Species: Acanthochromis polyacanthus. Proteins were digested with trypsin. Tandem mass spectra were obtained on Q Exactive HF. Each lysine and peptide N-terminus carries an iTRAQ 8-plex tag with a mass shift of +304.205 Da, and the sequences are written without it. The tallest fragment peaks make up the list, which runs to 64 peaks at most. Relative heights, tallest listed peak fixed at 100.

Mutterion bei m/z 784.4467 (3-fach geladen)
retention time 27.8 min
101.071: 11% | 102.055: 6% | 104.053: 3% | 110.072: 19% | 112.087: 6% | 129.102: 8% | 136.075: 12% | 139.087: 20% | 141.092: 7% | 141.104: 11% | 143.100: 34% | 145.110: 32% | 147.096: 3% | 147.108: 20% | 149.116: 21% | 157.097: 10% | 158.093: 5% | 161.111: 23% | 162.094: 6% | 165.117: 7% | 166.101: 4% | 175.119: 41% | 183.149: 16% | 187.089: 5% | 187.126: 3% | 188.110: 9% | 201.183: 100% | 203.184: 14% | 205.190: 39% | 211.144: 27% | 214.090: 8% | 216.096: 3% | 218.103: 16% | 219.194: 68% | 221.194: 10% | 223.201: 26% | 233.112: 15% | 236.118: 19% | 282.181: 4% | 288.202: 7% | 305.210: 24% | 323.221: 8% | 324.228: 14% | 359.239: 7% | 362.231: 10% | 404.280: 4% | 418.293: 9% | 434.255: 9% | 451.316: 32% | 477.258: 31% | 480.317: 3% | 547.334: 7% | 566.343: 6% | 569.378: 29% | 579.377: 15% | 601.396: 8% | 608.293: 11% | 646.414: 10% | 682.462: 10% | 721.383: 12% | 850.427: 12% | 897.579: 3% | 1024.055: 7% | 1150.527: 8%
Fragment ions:
175.119 y1 +R
288.202 y2 +L
359.239 y3 +A
569.378 y5 +PL
682.462 y6 +L
601.396 y8^2+ +SK
362.231 b1 +G
477.258 b2 +D
608.293 b3 +M
721.383 b4 +L
850.427 b5 +E
1150.527 b8 +GQD
158.093 y1-NH3
1024.055 b14-NH3^2+
282.181 int. PLA
324.228 int. LPL
101.071 immonium Q
102.055 immonium E
104.053 immonium M
112.087 immonium R-NH3
305.210 intact tag
Top hit: GDMLEGQDSKLPLALR
P(correct): 0.99
Alternatives: none in contention
Chemical formula: C88[13C]14H175N27[15N]2O31S
Precursor mass error: +1.8 ppm
Share of listed intensity explained: 27%
Cleavages seen: 11 of 15
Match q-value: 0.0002
Neutral mass: 2350.318 Da